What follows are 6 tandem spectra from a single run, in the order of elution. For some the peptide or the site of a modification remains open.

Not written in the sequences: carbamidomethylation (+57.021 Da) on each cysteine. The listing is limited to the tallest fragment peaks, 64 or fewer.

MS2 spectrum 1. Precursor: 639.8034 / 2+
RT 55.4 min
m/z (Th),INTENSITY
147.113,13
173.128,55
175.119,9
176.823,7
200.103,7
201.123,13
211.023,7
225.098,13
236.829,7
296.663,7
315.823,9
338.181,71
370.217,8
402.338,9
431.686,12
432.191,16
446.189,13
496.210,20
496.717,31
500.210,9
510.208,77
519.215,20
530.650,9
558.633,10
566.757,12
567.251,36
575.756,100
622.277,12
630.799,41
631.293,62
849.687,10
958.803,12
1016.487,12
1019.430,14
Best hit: unknown

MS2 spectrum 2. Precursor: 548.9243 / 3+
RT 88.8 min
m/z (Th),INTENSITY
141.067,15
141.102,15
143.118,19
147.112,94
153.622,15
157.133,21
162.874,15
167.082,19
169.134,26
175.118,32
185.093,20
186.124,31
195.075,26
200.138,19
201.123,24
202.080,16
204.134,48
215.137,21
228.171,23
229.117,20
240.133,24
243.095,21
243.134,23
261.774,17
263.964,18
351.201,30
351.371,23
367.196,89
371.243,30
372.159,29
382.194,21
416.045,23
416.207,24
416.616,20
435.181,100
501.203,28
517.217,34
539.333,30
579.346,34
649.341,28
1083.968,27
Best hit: unknown

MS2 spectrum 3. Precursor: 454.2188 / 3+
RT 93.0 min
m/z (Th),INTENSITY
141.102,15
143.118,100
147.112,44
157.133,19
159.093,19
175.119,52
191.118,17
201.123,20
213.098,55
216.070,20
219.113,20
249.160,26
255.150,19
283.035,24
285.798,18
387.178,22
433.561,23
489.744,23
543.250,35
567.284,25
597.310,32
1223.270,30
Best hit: unassigned

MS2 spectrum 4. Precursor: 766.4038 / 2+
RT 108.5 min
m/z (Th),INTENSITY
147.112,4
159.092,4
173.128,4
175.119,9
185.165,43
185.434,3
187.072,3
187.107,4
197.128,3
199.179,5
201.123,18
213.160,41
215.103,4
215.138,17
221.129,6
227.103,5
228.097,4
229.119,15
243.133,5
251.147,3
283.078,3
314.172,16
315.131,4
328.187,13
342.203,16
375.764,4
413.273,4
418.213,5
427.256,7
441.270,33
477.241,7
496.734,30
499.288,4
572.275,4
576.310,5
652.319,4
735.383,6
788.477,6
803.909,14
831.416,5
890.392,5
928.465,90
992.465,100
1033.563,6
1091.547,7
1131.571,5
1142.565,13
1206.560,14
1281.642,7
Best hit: VLLDVPCSGM(ox)GVLR
Estimated confidence: more likely than not, 80%
Ion assignments:
175.12 → y(1)
185.17 → a(2)
187.11 → int. DV-CO
197.13 → int. VP
201.12 → int. LD-CO
213.16 → b(2)
215.10 → int. DV
229.12 → int. LD
328.19 → int. LDV
342.20 → int. LLD
413.27 → a(4)
441.27 → b(4)
496.73 → y(9) 2+
735.38 → y(7)
831.42 → y(8)-CH4SO
928.47 → y(9)-CH4SO
992.47 → y(9)
1142.57 → y(11)-CH4SO
1206.56 → y(11)

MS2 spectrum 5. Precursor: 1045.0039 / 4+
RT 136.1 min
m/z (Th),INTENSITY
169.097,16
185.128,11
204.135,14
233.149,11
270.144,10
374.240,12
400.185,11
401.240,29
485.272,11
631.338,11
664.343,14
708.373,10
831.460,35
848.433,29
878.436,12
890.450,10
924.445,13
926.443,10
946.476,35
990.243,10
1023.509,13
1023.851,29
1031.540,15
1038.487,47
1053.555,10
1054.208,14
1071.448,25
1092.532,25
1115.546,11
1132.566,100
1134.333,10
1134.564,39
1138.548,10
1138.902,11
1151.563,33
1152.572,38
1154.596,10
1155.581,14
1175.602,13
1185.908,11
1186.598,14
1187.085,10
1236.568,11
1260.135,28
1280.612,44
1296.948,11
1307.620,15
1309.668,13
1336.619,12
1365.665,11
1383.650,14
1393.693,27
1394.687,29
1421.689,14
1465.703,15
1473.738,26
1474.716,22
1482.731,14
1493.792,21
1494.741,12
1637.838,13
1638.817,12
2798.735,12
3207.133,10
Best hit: none found

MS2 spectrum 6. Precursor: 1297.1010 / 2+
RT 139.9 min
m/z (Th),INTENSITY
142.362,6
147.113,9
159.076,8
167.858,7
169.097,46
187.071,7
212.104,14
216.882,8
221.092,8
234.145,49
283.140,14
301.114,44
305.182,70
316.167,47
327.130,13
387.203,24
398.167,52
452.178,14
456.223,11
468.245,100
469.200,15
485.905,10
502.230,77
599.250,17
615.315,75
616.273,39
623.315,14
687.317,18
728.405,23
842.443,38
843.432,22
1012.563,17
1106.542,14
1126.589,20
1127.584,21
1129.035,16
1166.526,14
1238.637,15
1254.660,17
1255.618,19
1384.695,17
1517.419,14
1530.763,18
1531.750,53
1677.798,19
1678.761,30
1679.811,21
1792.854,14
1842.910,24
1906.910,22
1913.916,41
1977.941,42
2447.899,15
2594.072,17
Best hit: unassigned

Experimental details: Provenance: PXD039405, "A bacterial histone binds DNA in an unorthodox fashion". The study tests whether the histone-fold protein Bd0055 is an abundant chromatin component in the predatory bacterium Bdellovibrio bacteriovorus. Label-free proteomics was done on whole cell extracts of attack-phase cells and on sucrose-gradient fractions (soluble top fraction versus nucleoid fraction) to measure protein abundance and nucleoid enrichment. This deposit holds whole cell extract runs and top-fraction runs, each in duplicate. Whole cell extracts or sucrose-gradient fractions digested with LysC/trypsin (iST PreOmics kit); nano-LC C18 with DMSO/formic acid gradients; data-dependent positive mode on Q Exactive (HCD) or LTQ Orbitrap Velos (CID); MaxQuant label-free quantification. Experimental condition: organism: Bdellovibrio bacteriovorus; material: cells; extract: whole cell extract; method: Q Exactive, HCD, 120 min gradient. Proteins were digested with trypsin. Fragmentation | HCD.